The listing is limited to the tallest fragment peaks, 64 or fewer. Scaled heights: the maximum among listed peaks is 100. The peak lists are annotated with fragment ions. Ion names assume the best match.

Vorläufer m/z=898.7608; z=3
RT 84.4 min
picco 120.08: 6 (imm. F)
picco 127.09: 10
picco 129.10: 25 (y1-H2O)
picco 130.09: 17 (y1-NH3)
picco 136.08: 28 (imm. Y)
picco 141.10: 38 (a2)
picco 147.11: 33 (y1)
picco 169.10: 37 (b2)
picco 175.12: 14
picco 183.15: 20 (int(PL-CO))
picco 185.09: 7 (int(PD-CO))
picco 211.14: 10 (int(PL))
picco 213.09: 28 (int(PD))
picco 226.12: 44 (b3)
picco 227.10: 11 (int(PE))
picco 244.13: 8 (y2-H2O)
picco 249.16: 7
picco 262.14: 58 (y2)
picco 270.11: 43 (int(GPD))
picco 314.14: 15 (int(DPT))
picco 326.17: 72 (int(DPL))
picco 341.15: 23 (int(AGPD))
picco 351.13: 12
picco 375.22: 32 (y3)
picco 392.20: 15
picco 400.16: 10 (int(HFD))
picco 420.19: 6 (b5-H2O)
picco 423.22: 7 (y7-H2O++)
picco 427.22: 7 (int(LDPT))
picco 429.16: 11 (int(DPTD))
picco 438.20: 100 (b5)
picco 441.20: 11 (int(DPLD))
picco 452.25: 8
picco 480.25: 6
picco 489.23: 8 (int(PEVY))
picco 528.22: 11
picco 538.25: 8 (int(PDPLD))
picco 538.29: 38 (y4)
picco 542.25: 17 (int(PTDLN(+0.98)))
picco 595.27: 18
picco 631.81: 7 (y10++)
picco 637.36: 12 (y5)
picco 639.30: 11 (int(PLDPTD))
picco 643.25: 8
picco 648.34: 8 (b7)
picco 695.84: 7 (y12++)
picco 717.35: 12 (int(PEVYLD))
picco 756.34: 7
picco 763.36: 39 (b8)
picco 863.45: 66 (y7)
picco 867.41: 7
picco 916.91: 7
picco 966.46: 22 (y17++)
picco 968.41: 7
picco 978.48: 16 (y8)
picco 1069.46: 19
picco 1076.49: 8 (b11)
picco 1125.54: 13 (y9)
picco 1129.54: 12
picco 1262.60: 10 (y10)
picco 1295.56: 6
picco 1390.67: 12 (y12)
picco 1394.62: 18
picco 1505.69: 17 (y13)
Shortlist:
1) PAGPDPLDPTDLN(+0.98)GAHFDPEVYLDK (prob. 0.99)
Monoisotopic mass: 2693.2497 Da; Precursor mass error: +4.0 ppm; Intensity explained: 84%; Bond coverage: 17 of 24; Taxon: Homo sapiens; Precursor neutral mass: 2693.261 Da; Residues the ladder does not order: P1-A2, P4-D5, P6-L7, P9-D11, G14-A15, P19-E20

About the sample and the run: Sample species: Homo sapiens. Conditions of this sample: clinical group: histologically normal; time: fetal; material: brain; extract: basic reversed-phase peptide fractionation; method: basic reversed-phase fractionation, LTQ Orbitrap Elite; fraction: 14. Digest: trypsin. Fragmentation = HCD.